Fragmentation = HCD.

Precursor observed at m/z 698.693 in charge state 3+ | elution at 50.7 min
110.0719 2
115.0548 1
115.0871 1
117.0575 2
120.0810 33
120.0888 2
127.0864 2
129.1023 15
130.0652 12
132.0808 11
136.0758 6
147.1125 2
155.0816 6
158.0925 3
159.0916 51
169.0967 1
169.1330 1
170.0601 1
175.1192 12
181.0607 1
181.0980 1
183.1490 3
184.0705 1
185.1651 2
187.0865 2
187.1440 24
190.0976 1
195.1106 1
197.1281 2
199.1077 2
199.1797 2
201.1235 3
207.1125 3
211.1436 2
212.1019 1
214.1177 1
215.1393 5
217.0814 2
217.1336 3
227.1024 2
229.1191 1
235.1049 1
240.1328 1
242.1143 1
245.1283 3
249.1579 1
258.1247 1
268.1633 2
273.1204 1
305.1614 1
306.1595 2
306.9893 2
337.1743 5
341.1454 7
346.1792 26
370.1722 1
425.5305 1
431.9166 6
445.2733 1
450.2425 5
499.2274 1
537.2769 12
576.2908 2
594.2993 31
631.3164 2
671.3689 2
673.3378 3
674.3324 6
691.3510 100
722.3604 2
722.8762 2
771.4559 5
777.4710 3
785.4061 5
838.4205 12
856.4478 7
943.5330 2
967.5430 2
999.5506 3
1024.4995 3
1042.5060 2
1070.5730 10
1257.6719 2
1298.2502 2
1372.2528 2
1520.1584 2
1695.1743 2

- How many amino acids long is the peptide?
  Peptide length = 19 residues.

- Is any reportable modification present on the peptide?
  Yes, the peptide bears carbamylation on the N-terminus.

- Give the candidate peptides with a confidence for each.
  1. (+43.01)-AASKKLDLEAWFPGSGAFR	strong

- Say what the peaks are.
  imm F = 120.0810 | internal PG-CO = 127.0864 | internal PG = 155.0816 | a2 = 158.0925 | imm W = 159.0916 | y1 = 175.1192 | internal LD-CO = 201.1235 | internal FP-CO = 217.1336 | internal LD = 229.1191 | internal PGS = 242.1143 | internal FP = 245.1283 | internal AW = 258.1247 | b3 = 273.1204 | y2-NH3 = 305.1614 | y7-H2O++ = 337.1743 | y7++ = 346.1792 | internal PGSGA = 370.1722 | y4 = 450.2425 | y5 = 537.2769 | y6-H2O = 576.2908 | y6 = 594.2993 | y7-H2O = 673.3378 | y7-NH3 = 674.3324 | y7 = 691.3510 | y8 = 838.4205 | b9 = 999.5506 | y9 = 1024.4995 | b10 = 1070.5730

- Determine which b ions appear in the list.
  b3, b9 and b10.

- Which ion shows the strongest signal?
  The peak at m/z 691.3510 belongs to y7, i.e. the last 7 residues (PGSGAFR), charge 1+.

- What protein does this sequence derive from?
  Serine--tRNA ligase, cytoplasmic (SARS1, P49591), residues 372 to 390.

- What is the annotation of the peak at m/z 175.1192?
  m/z 175.1192 is y1: the last residue (R), charge 1+.